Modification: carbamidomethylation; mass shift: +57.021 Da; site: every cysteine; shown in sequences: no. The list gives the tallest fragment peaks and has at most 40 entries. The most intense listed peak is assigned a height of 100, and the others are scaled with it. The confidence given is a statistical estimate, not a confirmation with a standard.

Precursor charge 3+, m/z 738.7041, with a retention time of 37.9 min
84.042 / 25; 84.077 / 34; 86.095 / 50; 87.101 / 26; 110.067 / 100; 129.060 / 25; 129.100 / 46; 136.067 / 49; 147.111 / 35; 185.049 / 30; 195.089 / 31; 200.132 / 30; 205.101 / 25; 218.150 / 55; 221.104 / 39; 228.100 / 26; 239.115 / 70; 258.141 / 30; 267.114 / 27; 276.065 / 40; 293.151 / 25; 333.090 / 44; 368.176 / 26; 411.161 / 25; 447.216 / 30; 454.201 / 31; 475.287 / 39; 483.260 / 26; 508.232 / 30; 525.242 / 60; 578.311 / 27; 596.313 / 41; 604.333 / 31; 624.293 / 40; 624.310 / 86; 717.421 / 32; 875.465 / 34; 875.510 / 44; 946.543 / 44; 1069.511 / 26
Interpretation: HTTNAVICDGAGAASALETGVAK 99%
Mods: only the fixed ones; Formula: C91H152N28O34S; Monoisotopic mass: 2213.0746 Da; Share of listed intensity explained: 64%; Cleavages seen: 12 of 22; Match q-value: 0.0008; From protein: Fumarate reductase flavoprotein subunit (frdA, O06913); Precursor neutral mass: 2213.090 Da; Stretches of unproven order: H1-T2, T3-N4, I7-G10, A11-A13, S15-A16, T19-V21
Annotation: 147.111 y(1) | 218.150 y(2) | 475.287 y(5) | 604.333 y(6) | 717.421 y(7) | 875.465 y(9) | 946.543 y(10) | 239.115 b(2) | 454.201 b(4) | 525.242 b(5) | 624.310 b(6) | 1069.511 b(10) | 129.100 y(1)-H2O | 221.104 b(2)-H2O | 508.232 b(5)-NH3 | 110.067 a(1) | 596.313 a(6) | 258.141 int TGV | 276.065 int CD | 333.090 int CDG | 84.042 imm. E-H2O | 86.095 imm. L/I

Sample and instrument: Conditions of this sample: organism: Helicobacter pylori. The digestion used trypsin.